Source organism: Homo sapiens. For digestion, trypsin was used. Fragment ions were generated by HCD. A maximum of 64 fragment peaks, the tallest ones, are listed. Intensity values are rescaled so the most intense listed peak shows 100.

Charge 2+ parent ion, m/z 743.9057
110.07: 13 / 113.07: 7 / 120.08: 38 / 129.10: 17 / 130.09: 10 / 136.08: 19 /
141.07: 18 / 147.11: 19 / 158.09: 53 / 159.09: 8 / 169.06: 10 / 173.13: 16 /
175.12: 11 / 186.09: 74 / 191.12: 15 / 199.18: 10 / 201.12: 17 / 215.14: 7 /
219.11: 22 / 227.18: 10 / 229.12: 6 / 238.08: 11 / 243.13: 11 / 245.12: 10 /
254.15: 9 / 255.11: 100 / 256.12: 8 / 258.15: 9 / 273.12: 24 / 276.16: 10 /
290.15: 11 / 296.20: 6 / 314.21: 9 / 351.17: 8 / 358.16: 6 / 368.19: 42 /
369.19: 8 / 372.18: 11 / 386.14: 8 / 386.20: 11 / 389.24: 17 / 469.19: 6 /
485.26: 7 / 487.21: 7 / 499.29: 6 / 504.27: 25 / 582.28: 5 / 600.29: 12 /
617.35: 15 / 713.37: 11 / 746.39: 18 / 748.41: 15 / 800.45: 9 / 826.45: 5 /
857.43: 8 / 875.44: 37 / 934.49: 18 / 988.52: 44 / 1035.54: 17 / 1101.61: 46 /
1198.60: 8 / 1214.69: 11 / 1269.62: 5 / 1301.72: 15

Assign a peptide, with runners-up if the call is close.
NASILLEELDLEK (confidence 99%)

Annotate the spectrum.
129.10: y(1)-H2O
130.09: y(1)-NH3
147.11: y(1)
158.09: a(2)
169.06: b(2)-NH3
173.13: internal SI-CO
186.09: b(2)
199.18: internal IL-CO
201.12: internal SI
215.14: internal LE-CO
227.18: internal IL
229.12: internal LD
243.13: internal LE
245.12: a(3)
255.11: b(3)-H2O
258.15: y(2)-H2O
273.12: b(3)
276.16: y(2)
296.20: internal SIL-H2O
314.21: internal SIL
358.16: internal ELD
368.19: b(4)-H2O
372.18: internal LEE
386.20: b(4)
389.24: y(3)
485.26: internal LLEE
487.21: internal EELD
499.29: b(5)
504.27: y(4)
617.35: y(5)
746.39: y(6)
857.43: y(7)-H2O
875.44: y(7)
988.52: y(8)
1101.61: y(9)
1214.69: y(10)
1301.72: y(11)

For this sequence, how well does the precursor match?
The error is +2.8 ppm relative to the theoretical m/z of 743.9036.

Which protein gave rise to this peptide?
Ankyrin repeat domain-containing protein 17 (ANKRD17, O75179), residues 1455 to 1467.

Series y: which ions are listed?
y1, y2, y3, y4, y5, y6, y7, y8, y9, y10 and y11.

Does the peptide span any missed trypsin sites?
Missed cleavages: none.